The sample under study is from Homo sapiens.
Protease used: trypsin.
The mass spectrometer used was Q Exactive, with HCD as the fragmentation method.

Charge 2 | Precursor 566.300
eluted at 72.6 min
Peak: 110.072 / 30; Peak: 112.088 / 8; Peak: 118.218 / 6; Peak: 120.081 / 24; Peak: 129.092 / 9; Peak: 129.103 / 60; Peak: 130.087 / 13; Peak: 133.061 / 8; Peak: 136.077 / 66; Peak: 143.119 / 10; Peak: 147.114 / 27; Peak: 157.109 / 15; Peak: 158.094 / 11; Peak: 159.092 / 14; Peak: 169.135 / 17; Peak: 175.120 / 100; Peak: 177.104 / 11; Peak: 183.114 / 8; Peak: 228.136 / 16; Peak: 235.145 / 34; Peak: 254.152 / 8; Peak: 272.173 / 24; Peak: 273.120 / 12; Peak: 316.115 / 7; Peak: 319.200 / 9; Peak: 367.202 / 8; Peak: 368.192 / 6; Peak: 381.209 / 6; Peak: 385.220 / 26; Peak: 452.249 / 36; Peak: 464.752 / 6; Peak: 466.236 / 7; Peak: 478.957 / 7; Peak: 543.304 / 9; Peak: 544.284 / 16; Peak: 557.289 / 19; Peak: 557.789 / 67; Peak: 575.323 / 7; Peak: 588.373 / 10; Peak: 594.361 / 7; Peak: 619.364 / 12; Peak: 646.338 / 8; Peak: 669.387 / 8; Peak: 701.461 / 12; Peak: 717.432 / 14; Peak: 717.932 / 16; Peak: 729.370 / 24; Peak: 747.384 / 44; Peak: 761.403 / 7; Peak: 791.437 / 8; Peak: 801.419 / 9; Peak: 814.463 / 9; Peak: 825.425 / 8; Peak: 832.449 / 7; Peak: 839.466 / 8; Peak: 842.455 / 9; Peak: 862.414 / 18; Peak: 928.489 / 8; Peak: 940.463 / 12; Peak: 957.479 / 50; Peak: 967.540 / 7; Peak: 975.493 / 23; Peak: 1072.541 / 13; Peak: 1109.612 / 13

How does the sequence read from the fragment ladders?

Neutral mass 1130.585 Da (precursor m/z 566.300, 2+).

Reading the y ions from the C-terminus, with water plus a proton (19.018) as the start:
y1 175.120: +156.102 = R
y? 646.338: +471.218 = a gap that this step does not resolve
y? 747.384: +101.046 = T
y? 862.414: +115.030 = D
y? 975.493: +113.079 = L/I
Spacing between the final y ion and MH+: 156.10 = R

From a start of one proton (1.007), the b ions read from the N-terminal end:
b? 385.220: +384.213 = a gap that this step does not resolve
b? 729.370: +344.150 = a gap that this step does not resolve
b? 842.455: +113.085 = L/I
b? 957.479: +115.024 = D
Final b -> MH+ less water: 156.10 = R

Joining the ladders at b 729.370 and y 646.338: 243.11 = possibly D + K, or G + W

These singly charged ions give only part of the sequence: RLDT(243.11 Da)LDR. Any L could be I.

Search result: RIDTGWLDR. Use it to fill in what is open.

Gap 243.11 -> GW (243.101)
Calculated mass 1130.583 Da; observed 1130.585 Da.

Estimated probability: 0.99
Peaks accounted for: y1 175.12, y5 646.34, y6 747.38, y7 862.41, y8 975.49, b3 385.22, b6 729.37, b7 842.46, b8 957.48, y1-H2O 157.11, y1-NH3 158.09, y2-NH3 273.12, b3-NH3 368.19, b7-NH3 825.43, b8-NH3 940.46, a7 814.46, precursor-H2O 2+ 557.29, precursor-NH3 2+ 557.79, imm. R-NH3 112.09, imm. W 159.09